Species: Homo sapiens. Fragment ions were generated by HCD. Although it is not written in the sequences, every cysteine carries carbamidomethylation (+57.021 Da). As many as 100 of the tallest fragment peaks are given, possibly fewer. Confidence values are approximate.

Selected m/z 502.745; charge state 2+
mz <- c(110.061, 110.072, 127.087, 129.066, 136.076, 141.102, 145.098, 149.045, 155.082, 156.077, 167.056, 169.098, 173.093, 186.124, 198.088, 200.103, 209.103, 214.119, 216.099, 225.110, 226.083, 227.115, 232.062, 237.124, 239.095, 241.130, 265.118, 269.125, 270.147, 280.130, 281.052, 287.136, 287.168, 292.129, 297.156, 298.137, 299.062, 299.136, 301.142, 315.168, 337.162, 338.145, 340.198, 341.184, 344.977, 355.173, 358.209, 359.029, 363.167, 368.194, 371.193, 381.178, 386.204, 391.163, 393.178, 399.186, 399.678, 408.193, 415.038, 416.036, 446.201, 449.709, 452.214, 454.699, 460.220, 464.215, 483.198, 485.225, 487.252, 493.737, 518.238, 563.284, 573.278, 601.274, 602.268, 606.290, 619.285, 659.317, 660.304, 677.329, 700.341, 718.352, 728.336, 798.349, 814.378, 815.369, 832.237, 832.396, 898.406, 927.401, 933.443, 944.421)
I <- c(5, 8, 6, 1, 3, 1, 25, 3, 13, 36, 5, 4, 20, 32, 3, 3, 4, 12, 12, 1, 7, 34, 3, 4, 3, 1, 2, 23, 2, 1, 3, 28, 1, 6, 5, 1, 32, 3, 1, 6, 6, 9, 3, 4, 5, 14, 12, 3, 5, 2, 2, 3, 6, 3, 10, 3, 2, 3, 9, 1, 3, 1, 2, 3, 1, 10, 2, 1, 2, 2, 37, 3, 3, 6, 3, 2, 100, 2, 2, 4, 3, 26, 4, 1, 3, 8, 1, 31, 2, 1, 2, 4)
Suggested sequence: ATNVTYQAH (prob. 0.99)
Molecular formula: C43H65N13O15; Bonds covered: 8 of 8; Protein: Bifunctional 3'-phosphoadenosine 5'-phosphosulfate synthase 1 (PAPSS1, O43252); Location: 25-33; Protein's organism: Homo sapiens; Observed mass: 1003.475 Da; Residues the ladder does not order: none
Peak assignments:
110.07: imm. H
136.08: imm. Y
145.10: a2
155.08: b2-H2O
156.08: y1
173.09: b2
186.12: NV-CO internal
198.09: TN-H2O internal
200.10: QA internal
209.10: y2-H2O
214.12: NV internal
216.10: TN internal
227.12: y2
237.12: TY-CO internal
265.12: TY internal
269.13: b3-H2O
287.14: b3
292.13: YQ internal
297.16: TNV-H2O internal
301.14: y5-H2O 2+
315.17: TNV internal
337.16: y3-H2O
338.15: y3-NH3
355.17: y3
358.21: a4
363.17: YQA internal
368.19: b4-H2O
386.20: b4
393.18: TYQ internal
408.19: y7-NH3 2+
464.22: TYQA internal
487.25: b5
493.74: precursor-H2O 2+
518.24: y4
601.27: y5-H2O
619.29: y5
700.34: y6-H2O
718.35: y6
815.37: y7-NH3
832.40: y7
933.44: y8